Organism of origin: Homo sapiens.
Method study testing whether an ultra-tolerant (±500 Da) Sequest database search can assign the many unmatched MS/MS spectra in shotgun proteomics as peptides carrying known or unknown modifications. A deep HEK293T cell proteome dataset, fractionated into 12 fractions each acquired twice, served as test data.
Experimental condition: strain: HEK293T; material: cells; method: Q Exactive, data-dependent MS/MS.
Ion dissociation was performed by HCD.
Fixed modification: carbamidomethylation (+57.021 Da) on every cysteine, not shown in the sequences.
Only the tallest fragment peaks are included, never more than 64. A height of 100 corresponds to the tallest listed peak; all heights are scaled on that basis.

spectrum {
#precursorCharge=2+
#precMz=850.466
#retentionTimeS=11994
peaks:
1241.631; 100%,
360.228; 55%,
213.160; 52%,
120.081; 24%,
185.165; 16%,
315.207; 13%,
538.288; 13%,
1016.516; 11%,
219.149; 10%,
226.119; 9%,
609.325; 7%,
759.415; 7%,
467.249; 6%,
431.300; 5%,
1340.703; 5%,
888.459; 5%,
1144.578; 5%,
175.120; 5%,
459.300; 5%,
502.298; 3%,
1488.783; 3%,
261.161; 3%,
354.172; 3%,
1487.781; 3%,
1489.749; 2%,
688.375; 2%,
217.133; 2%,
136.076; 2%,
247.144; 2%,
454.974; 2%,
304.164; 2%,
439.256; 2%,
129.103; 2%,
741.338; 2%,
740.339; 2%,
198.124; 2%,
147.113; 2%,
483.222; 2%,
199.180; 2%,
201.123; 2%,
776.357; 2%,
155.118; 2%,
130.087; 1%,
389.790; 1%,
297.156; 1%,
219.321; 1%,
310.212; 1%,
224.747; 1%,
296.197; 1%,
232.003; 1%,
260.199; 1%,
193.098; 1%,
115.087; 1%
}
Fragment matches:
- 175.120: y1 +R
- 304.164: y2 +E
- 502.298: y4 +VV
- 688.375: y5 +W
- 759.415: y6 +A
- 888.459: y7 +E
- 1016.516: y8 +Q
- 1144.578: y9 +Q
- 1241.631: y10 +P
- 1340.703: y11 +V
- 1487.781: y12 +F
- 213.160: b2 +VL
- 360.228: b3 +F
- 459.300: b4 +V
- 185.165: a2
- 431.300: a4
- 198.124: int PQ-CO
- 219.149: int FV-CO
- 226.119: int PQ
- 247.144: int FV
- 261.161: int LF
- 483.222: int PQQE
- 740.339: int PQQEAW
- 120.081: immonium F
- 1488.783: y12 iso1
Match: VLFVPQQEAWVVER
Assignment confidence: 0.99
Molecular formula: C80H122N20O21
Theoretical neutral mass: 1698.9093 Da
Intensity explained: 81%
Bond coverage: 11 of 13
Precursor neutral mass: 1698.917 Da
Order not shown by the fragments: V1-L2